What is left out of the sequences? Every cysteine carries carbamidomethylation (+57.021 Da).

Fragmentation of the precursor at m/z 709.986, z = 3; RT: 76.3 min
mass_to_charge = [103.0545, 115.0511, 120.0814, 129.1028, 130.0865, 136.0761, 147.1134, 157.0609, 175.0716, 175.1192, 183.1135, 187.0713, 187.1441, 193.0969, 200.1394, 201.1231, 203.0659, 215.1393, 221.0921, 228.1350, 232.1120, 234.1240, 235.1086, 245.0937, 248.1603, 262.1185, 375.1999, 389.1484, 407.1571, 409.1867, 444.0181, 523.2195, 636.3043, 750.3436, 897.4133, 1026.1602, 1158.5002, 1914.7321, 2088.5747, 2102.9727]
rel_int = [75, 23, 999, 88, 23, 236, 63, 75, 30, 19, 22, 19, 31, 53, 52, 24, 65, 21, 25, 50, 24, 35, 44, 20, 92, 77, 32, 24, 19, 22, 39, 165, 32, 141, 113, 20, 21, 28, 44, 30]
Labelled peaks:
y1 147.1134
y2 248.1603
y4 523.2195
y5 636.3043
y6 750.3436
y7 897.4133
b2 203.0659
b4 407.1571
y1-H2O 129.1028
y1-NH3 130.0865
b4-H2O 389.1484
a2 175.0716
AD internal 187.0713
TL-CO internal 187.1441
GY-CO internal 193.0969
LN-CO internal 200.1394
TL internal 215.1393
GY internal 221.0921
LN internal 228.1350
NF-CO internal 234.1240
YA internal 235.1086
NF internal 262.1185
LNF internal 375.1999
NFF internal 409.1867
Imm-F 120.0814
Imm-Y 136.0761
Rank 1: SDFGYADTLNFFNICDTK
Est. probability: 90%
Formula: C95H134N22O32S | Theoretical neutral mass: 2126.9255 Da | Measured neutral mass: 2126.936 Da | Order not fixed by the main ion series: S1-D2, F3-G4, Y5-F11, C15-D16

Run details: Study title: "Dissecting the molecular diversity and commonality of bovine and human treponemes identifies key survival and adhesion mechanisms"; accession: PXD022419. Comparative genomics of bovine digital dermatitis treponemes, human treponemes and a bovine gastrointestinal treponeme, supported by shotgun proteomics of the sequenced strains grown in routine culture. Proteomes were used to confirm expression of genes unique to bovine strains, such as the phosphate utilisation cluster and the mannuronic acid sugar pathway. Conditions of this sample: material: cell pellet. Protease: trypsin. The spectra were recorded on Q Exactive.